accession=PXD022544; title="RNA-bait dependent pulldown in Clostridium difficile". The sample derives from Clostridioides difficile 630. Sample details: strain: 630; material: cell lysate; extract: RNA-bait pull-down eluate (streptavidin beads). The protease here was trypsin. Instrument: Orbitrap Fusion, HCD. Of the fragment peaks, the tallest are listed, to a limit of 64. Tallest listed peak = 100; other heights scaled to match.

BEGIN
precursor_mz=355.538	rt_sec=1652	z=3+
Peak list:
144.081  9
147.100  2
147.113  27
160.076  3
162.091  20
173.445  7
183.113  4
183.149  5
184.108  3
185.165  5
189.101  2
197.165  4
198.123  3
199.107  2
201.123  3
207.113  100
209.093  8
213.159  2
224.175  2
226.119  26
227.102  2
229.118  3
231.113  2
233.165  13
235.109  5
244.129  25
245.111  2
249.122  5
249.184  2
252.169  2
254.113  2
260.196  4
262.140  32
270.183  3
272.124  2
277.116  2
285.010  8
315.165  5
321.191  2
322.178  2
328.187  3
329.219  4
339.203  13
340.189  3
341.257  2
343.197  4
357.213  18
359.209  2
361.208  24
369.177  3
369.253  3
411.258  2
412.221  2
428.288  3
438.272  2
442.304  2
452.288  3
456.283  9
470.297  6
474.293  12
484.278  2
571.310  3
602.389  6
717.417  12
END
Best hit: SFIDKIVDK
Conf.: very high
Alternative assignments: none
Modified residues: none
Molecular formula: C49H81N11O15
Explained intensity: 60%
Bond coverage: 7 of 8
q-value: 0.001
From protein: Cell shape-determining protein MreB (mreB1, Q18CM0)
Protein's organism: Clostridioides difficile
Neutral mass: 1063.592 Da
Order not fixed by the main ion series: S1-F2
Interpreted peaks: y1 147.113; IV-CO internal 185.165; ID-CO internal 201.123; a2 207.113; IV internal 213.159; ID internal 229.118; b2 235.109; y2-H2O 244.129; y2-NH3 245.111; y2 262.140; IVD internal 328.187; KIV internal 341.257; y3-H2O 343.197; IDK internal 357.213; y6(2+) 359.209; y3 361.208; y4-H2O 456.283; IDKI internal 470.297; y4 474.293; y5 602.389; y6 717.417